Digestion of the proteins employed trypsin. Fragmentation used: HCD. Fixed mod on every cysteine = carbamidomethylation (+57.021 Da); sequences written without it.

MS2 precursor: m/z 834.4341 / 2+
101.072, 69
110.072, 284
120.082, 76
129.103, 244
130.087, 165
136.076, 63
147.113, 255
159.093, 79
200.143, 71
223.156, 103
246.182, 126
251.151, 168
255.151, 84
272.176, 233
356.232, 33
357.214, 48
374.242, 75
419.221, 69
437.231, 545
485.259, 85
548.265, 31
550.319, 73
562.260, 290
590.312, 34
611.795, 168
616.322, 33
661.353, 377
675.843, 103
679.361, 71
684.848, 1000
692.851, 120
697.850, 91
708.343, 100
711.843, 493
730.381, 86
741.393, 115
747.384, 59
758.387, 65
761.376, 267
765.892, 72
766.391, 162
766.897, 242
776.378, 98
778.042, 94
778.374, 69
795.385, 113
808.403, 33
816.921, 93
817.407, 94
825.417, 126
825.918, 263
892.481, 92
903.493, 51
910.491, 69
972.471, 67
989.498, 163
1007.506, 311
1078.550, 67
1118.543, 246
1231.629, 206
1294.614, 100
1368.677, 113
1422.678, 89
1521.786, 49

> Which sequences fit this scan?
WIHIEGRN(+0.98)ASEQVK
Certainty: high, 99%

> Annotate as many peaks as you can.
684.848: y12++, 437.231: b3+, 711.843: b12++, 661.353: y6+, 1007.506: b8+, 110.072: immonium H, 761.376: b13++, 825.918: precursor-NH3++, 147.113: y1+, 1118.543: y10+, 129.103: y1-H2O+, 272.176: a2+, 1231.629: y11+, 251.151: int(IH), 130.087: y1-NH3+, 989.498: y9+, 825.417: precursor-H2O++, 246.182: y2+, 741.393: y13++, 1368.677: y12+, 675.843: y12-H2O++, 223.156: int(IH-CO), 1294.614: b11+, 776.378: y7+, 892.481: b7+, 1422.678: b12+, 159.093: immonium W, 374.242: y3+, 550.319: b4+, 679.361: b5+, 419.221: b3-H2O+, 101.072: immonium Q, 1078.550: b9+, 972.471: y9-NH3+, 357.214: y3-NH3+, 590.312: y5+, 356.232: y3-H2O+, 616.322: y11++

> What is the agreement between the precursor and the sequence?
The error is +6.5 ppm relative to the theoretical m/z of 834.4286.

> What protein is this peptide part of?
Ketohexokinase (KHK, P50053), residues 135 to 148.

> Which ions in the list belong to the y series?
y1, y2, y3, y5, y6, y7, y9, y10, y11, y12 and y13.